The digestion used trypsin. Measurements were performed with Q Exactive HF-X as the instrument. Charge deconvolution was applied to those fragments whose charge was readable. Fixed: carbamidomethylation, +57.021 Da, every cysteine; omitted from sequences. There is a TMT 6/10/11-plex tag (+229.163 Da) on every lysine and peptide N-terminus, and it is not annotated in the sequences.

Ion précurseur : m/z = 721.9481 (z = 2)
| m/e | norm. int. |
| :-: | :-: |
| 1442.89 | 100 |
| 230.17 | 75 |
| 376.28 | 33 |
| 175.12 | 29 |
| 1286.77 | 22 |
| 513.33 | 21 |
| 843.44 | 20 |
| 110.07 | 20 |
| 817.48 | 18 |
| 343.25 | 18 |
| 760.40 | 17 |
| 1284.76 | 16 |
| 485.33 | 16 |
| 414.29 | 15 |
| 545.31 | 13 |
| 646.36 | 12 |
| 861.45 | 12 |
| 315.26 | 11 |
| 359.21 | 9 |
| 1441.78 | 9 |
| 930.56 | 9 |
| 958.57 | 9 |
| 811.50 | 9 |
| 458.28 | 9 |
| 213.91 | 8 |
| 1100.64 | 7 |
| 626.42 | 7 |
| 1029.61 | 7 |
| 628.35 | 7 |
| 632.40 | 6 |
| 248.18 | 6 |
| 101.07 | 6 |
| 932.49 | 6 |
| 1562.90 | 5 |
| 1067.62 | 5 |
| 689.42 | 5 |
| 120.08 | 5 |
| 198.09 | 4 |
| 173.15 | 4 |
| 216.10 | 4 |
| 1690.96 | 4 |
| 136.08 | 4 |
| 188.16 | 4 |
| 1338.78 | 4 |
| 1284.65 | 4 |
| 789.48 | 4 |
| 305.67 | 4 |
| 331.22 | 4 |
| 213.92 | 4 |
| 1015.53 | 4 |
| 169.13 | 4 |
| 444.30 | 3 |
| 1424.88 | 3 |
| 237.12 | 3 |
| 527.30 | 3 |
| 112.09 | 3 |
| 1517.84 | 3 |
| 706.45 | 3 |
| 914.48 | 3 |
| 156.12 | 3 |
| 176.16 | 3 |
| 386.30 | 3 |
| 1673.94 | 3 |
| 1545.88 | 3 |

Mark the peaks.
376.28 is y(1) +K, 513.33 is y(2) +H, 626.42 is y(3) +L, 811.50 is y(5) +GQ, 958.57 is y(6) +F, 1029.61 is y(7) +A, 1100.64 is y(8) +A, 343.25 is b(1) +L, 414.29 is b(2) +A, 485.33 is b(3) +A, 632.40 is b(4) +F, 689.42 is b(5) +G, 817.48 is b(6) +Q, 930.56 is b(7) +L, 1067.62 is b(8) +H, 315.26 is a(1), 386.30 is a(2), 789.48 is a(6), 1442.89 is precursor, 101.07 is imm Q, 110.07 is imm H, 120.08 is imm F, 230.17 is cleaved tag

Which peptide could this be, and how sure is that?
LAAFGQLHK - firm, 99%

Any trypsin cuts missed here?
Missed cleavages: none.

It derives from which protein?
Interleukin enhancer-binding factor 3 (ILF3, Q12906), residues 324 to 332.